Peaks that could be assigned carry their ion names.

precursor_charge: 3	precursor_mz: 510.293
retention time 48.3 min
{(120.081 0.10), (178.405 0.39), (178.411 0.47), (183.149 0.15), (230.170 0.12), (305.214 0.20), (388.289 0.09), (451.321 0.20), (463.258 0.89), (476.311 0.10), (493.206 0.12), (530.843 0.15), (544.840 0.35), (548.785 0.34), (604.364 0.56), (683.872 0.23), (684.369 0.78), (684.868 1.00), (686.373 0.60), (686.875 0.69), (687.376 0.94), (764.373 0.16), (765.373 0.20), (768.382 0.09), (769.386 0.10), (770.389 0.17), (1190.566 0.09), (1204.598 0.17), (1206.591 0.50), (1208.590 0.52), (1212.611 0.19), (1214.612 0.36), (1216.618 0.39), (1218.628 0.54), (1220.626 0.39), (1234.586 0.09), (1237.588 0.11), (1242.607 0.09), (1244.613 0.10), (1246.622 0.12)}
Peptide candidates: no confident match
Measured neutral mass: 1527.857 Da

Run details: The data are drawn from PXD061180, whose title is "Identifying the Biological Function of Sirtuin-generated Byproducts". Taxonomy: Homo sapiens. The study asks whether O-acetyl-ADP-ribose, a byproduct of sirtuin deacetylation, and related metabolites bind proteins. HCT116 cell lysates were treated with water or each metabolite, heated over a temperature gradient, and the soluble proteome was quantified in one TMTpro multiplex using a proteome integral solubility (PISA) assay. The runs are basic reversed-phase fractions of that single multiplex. Sample conditions: strain: HCT116; material: cell lysate; extract: soluble fraction after 48-58 °C heat gradient; multiplexed treatments: water control, O-acetyl-ADP-ribose, ADP-ribose, nicotinamide, NAD, AMP (1 mM each). Peptides were produced with trypsin as the protease. Spectra from Orbitrap Fusion Lumos, fragmentation method HCD.